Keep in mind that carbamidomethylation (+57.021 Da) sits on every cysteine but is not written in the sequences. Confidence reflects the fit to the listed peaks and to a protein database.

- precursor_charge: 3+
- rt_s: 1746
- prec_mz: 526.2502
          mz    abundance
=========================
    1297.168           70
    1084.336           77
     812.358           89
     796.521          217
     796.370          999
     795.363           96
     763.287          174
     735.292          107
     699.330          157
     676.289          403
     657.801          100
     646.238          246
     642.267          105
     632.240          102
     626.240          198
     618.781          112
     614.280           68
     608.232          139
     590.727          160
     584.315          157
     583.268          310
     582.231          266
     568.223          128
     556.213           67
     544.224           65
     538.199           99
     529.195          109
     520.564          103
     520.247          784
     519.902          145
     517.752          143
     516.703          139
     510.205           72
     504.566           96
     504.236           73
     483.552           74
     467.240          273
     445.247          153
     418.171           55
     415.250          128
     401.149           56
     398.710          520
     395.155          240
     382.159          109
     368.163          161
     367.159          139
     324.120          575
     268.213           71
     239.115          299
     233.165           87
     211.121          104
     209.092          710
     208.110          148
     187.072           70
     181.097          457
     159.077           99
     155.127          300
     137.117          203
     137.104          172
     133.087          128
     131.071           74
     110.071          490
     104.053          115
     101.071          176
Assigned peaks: a1 at 101.07, immonium M at 104.05, immonium H at 110.07, y1-H2O at 137.12, y1 at 155.13, b2-H2O at 208.11, b2-NH3 at 209.09, y2 at 268.21, b3-NH3 at 324.12, b7-H2O²⁺ at 382.16, b4-NH3 at 395.16, y7²⁺ at 398.71, y8²⁺ at 467.24, y13³⁺ at 483.55, b10-H2O²⁺ at 516.70, y9²⁺ at 517.75, precursor-H2O³⁺ at 520.25, precursor-NH3³⁺ at 520.56, int(PDGMQ) at 529.20, b11-H2O²⁺ at 582.23, y10²⁺ at 583.27, y5 at 584.32, y11²⁺ at 618.78, b6-H2O at 626.24, b12-H2O²⁺ at 646.24, y12²⁺ at 676.29, y6 at 699.33, b7-H2O at 763.29, y7 at 796.37
First choice: QPDAMTHPDGMQIK[Label:13C(6)15N(2)] [99%]
Modifications: a heavy SILAC label on K14 | Error: +1.4 ppm | Bond coverage: 11 of 13 | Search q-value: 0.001 | Source protein: cAMP-activated global transcriptional regulator CRP (crp, P0ACK0) | Taxon: Escherichia coli

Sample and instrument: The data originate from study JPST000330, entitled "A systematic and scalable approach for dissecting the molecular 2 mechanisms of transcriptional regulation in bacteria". The sample was sourced from Escherichia coli. Enzymatic digestion was performed using trypsin. Fragmentation by HCD; spectra measured on LTQ Orbitrap Elite.